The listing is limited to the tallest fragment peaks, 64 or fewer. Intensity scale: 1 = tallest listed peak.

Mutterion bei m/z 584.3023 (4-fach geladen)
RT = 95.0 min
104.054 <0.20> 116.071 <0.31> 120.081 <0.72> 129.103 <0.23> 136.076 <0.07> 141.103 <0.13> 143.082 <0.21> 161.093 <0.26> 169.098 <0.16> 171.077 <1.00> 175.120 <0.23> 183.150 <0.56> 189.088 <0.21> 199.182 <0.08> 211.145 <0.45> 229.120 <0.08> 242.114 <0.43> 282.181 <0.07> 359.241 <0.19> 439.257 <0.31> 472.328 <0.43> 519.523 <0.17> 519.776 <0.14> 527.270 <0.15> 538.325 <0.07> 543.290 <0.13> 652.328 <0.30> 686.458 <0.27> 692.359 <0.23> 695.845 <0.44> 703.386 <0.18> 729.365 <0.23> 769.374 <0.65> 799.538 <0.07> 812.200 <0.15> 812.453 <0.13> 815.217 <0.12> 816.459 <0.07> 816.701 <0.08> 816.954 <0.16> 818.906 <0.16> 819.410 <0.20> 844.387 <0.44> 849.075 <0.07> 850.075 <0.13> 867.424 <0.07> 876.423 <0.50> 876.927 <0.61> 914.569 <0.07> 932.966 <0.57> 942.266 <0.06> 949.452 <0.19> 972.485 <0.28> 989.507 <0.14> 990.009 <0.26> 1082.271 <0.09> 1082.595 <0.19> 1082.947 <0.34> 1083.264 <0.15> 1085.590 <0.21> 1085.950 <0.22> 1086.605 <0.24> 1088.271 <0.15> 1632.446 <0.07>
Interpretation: STAPLLDVFSSMLKDTTSQHR
Est. probability: 99%
Formula: C100H164N28O34S
Mass error: +4.9 ppm
Intensity explained: 69%
Backbone bonds with an ion: 15 of 20
Protein: Death-inducer obliterator 1 (DIDO1, Q9BTC0)
Residues: 825-845
Observed mass: 2333.180 Da
Residues whose order the peaks leave open: S1-T2, S11-M12, S18-H20
Fragment ions:
  175.120 y1
  527.270 y4
  729.365 y6
  844.387 y7
  972.485 y8
  1085.590 y9
  543.290 y9++
  652.328 y11++
  695.845 y12++
  769.374 y13++
  818.906 y14++
  876.423 y15++
  932.966 y16++
  989.507 y17++
  692.359 y18+++
  519.523 y18++++
  189.088 b2
  867.424 y15-H2O++
  171.077 b2-H2O
  242.114 b3-H2O
  161.093 a2
  141.103 int. AP-CO
  169.098 int. AP
  183.150 int. PL-CO
  211.145 int. PL
  229.120 int. LD
  282.181 int. APL
  439.257 int. PLLD
  538.325 int. PLLDV
  104.054 imm(M)
  120.081 imm(F)
  519.776 y18++++ M+1
  819.410 y14++ M+1
  876.927 y15++ M+1
  990.009 y17++ M+1

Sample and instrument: The biological source of the sample is Homo sapiens. Sample conditions: extract: whole proteome; method: triplex SILAC (light/medium/heavy), basic reversed-phase fractionation, Q Exactive; silac mix: light DMSO, medium lenalidomide 1 uM, heavy lenalidomide 10 uM; fraction: 13. The proteins were cleaved with trypsin. The technique used to fragment the peptides was HCD.